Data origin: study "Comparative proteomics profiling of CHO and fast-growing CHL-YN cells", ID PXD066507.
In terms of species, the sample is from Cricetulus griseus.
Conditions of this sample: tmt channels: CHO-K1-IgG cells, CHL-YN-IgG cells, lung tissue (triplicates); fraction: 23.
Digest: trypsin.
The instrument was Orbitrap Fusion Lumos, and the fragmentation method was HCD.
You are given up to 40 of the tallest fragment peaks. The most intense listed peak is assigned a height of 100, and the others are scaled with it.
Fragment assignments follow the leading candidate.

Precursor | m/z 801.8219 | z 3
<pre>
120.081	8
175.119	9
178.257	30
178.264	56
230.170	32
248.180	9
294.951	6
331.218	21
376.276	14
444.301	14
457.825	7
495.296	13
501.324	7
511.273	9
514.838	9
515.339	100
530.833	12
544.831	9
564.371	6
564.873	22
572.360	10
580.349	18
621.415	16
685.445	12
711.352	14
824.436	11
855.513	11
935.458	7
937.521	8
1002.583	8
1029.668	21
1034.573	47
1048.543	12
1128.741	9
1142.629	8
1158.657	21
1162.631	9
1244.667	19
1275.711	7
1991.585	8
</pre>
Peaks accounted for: 175.12 y(1), 230.17 intact tag, 457.83 b(4) 2+, 511.27 y(4), 515.34 b(5) 2+, 564.87 b(6) 2+, 621.42 b(7) 2+, 685.45 b(8) 2+, 711.35 y(6), 824.44 y(7), 937.52 y(8), 1029.67 b(5), 1034.57 y(9), 1128.74 b(6), 1162.63 y(10), 1275.71 y(11)
Interpretation: (tmt)-K(tmt)TLIDVLQPLIAEHQAR - confident, 99%
Molecular formula: C103[13C]8H189N27[15N]2O29 | Theoretical neutral mass: 2402.4415 Da | Organism: Cricetulus griseus